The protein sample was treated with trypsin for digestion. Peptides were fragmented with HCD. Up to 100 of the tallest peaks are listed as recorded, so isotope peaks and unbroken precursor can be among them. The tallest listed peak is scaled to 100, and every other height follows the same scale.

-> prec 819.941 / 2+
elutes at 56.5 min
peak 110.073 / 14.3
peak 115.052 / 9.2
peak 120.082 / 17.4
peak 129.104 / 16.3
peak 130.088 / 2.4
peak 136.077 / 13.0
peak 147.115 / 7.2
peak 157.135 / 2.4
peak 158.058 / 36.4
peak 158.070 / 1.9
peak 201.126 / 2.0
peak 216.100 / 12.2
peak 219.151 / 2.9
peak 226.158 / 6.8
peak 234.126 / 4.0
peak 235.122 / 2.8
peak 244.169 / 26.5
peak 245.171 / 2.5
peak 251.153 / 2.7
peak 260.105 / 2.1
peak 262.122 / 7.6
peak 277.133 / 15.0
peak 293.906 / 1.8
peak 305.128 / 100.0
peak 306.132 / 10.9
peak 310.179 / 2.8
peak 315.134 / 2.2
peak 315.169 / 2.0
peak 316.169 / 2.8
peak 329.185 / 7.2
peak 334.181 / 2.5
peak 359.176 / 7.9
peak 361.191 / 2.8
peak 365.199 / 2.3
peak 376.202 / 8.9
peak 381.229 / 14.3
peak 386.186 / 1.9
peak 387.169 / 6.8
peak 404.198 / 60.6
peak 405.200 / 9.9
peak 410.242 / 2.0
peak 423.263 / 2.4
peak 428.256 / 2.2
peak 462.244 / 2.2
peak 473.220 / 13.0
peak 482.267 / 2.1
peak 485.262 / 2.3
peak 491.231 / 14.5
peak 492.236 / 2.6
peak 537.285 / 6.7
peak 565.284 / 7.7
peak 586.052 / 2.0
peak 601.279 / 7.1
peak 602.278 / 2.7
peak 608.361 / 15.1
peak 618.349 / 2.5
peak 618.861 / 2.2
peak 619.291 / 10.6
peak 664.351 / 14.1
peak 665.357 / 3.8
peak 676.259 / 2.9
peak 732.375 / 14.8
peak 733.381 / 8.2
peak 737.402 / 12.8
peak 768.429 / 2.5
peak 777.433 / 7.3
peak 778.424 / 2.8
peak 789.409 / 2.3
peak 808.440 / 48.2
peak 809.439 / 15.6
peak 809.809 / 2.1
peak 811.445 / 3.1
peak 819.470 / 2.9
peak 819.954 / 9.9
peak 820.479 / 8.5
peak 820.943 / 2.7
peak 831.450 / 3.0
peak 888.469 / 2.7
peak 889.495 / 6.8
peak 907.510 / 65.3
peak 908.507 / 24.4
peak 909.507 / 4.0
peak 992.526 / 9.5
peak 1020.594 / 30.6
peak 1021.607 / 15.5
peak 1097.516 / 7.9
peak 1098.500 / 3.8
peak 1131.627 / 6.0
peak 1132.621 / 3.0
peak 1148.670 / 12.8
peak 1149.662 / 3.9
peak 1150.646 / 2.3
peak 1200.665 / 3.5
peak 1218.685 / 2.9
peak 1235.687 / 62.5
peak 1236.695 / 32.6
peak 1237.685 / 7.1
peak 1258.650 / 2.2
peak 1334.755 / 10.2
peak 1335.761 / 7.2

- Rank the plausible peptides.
  [+43.0058]-NFVSQIVAENLHPK
How sure: 99%
Alternative assignments: n/a

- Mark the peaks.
  110.07 immonium H; 120.08 immonium F; 129.10 y1-H2O; 130.09 y1-NH3; 147.12 y1; 158.06 b1; 216.10 internal-SQ; 226.16 y2-H2O; 235.12 internal-HP; 244.17 y2; 245.17 y2 iso1; 251.15 internal-LH; 277.13 a2; 305.13 b2; 306.13 b2 iso1; 315.13 internal-AEN; 315.17 internal-VSQ; 316.17 internal-FVS-H2O; 329.19 internal-SQI; 334.18 internal-FVS; 365.20 internal-NLH; 376.20 a3; 381.23 y3; 386.19 b3-H2O; 387.17 b3-NH3; 404.20 b3; 405.20 b3 iso1; 428.26 internal-VSQI; 473.22 b4-H2O; 491.23 b4; 492.24 b4 iso1; 601.28 b5-H2O; 602.28 b5-H2O iso1; 608.36 y5; 618.35 y11++; 619.29 b5; 732.38 b6; 733.38 b6 iso1; 737.40 y6; 808.44 y7; 809.44 y7 iso1; 831.45 b7; 889.50 y8-H2O; 907.51 y8; 908.51 y8 iso1; 909.51 y8 iso2; 1020.59 y9; 1131.63 y10-NH3; 1132.62 y10-NH3 iso1; 1235.69 y11; 1236.70 y11 iso1; 1258.65 b11; 1334.76 y12; 1335.76 y12 iso1

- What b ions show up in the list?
  b1, b2, b3, b4, b5, b6, b7 and b11.